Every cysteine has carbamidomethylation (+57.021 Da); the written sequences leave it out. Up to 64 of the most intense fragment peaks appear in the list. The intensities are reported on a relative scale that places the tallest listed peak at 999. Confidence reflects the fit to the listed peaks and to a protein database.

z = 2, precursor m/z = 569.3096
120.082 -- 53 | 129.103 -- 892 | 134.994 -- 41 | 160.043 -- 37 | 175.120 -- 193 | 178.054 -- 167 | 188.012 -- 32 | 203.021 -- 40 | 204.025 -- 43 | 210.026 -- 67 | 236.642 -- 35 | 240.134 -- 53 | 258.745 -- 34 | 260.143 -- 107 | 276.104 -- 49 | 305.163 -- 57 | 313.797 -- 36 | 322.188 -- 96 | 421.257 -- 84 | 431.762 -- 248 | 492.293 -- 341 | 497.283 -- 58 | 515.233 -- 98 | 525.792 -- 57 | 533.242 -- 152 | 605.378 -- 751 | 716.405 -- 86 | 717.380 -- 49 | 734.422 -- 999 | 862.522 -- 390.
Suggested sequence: SGMKELAVFR (prob. 0.99)
Mods: none; Theoretical neutral mass: 1136.6012 Da; Mass error: +3.0 ppm; Intensity explained: 71%; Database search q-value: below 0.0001; Protein match: Insulin-like growth factor-binding protein 2 (IGFBP2, P18065); Residues: 183-192; Measured neutral mass: 1136.605 Da
Peak assignments: y1 at 175.120, y2 at 322.188, y3 at 421.257, y4 at 492.293, y5 at 605.378, y6 at 734.422, y7 at 862.522, y7++ at 431.762, y8++ at 497.283, y9++ at 525.792, b3 at 276.104, b5 at 533.242, y2-NH3 at 305.163, y6-H2O at 716.405, b5-H2O at 515.233, internal MK at 260.143, Imm-F at 120.082

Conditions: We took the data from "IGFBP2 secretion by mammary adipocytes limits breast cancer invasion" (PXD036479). The sample was taken from Homo sapiens. The enzyme used for digestion was trypsin. Measured on Q Exactive HF (HCD).